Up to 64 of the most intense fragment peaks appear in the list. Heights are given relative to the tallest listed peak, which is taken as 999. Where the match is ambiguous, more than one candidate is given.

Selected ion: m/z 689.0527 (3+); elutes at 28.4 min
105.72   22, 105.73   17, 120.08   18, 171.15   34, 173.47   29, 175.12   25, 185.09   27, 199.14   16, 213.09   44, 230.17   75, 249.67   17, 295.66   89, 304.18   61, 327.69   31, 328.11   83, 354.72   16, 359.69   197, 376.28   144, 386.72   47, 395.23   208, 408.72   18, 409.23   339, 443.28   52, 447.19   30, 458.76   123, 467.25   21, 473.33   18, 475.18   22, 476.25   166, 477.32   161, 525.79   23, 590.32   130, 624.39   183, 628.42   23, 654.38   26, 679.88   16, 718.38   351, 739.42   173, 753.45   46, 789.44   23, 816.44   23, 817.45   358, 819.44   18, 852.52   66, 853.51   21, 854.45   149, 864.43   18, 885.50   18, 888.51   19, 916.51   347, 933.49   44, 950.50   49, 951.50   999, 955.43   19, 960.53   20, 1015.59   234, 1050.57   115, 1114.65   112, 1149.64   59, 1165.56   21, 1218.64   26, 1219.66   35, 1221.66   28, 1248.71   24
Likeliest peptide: [+229.1629]-NVM[+15.9949]QVVVVPDDFTK[+229.1629]
Conf.: 0.99
Molecular formula: C87[13C]8H155N19[15N]2O27S | Precursor error: +1.5 ppm | Explained intensity: 72% | Backbone bonds with an ion: 12 of 13 | Protein match: MIR domain-containing protein (CHLRE_16g665450v5, A0A2K3CTW4) | Position in protein: 555-568 | Organism: Chlamydomonas reinhardtii
Assigned peaks:
951.50: y6
817.45: b5
718.38: b4
916.51: b6
1015.59: b7
624.39: y3
739.42: y4
476.25: y6++
477.32: y2
854.45: y5
376.28: y1
590.32: b3
1050.57: y7
1114.65: b8
328.11: internal PDD
230.17: whole tag
852.52: b6-CH4SO
1149.64: y8
443.28: b2
753.45: b5-CH4SO
933.49: y6-H2O
213.09: internal PD
171.15: internal VV-CO
185.09: internal PD-CO
654.38: b4-CH4SO
1248.71: y9
525.79: y7++
475.18: internal PDDF
467.25: y6-H2O++
120.08: Imm-F
199.14: internal VV

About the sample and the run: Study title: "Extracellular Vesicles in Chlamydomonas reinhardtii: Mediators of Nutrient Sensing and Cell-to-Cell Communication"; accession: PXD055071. The sample under study is from Chlamydomonas reinhardtii. The sample: material: extracellular vesicles from culture medium. Digestion protease: trypsin. Instrument: Orbitrap Fusion, HCD.